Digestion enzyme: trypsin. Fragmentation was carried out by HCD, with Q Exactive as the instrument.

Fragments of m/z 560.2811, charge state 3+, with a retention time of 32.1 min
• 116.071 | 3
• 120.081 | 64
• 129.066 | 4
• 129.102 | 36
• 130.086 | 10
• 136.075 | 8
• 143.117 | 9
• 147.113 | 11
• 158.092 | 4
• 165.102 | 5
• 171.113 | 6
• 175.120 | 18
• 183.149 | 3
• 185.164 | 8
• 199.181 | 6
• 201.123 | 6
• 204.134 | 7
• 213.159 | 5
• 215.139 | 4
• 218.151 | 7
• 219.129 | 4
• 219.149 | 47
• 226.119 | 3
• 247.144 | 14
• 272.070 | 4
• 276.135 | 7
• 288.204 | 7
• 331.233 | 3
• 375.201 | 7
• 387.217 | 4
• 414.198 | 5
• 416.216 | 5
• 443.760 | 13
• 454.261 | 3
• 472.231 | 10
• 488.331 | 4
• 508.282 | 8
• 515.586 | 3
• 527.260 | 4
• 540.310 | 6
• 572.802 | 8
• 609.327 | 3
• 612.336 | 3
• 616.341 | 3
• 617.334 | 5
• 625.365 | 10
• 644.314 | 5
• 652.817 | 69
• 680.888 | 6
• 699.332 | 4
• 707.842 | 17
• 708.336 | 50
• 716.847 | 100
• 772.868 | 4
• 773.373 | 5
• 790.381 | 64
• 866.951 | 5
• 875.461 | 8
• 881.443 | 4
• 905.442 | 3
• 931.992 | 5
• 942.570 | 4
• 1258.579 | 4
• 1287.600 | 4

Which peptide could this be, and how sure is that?
VFQC[Carbamidomethyl]EEIREIAER (confidence 99%)

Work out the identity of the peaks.
120.081 → Imm-F
158.092 → y(1)-NH3
175.120 → y(1)
219.149 → a(2)
247.144 → b(2)
276.135 → internal FQ
375.201 → b(3)
387.217 → y(6) 2+
443.760 → y(7) 2+
508.282 → y(8) 2+
527.260 → y(12) 3+
572.802 → y(9) 2+
617.334 → y(5)
644.314 → b(10)-NH3 2+
652.817 → b(10) 2+
707.842 → y(11)-H2O 2+
708.336 → y(11)-NH3 2+
716.847 → y(11) 2+
790.381 → y(12) 2+
1287.600 → b(10)-NH3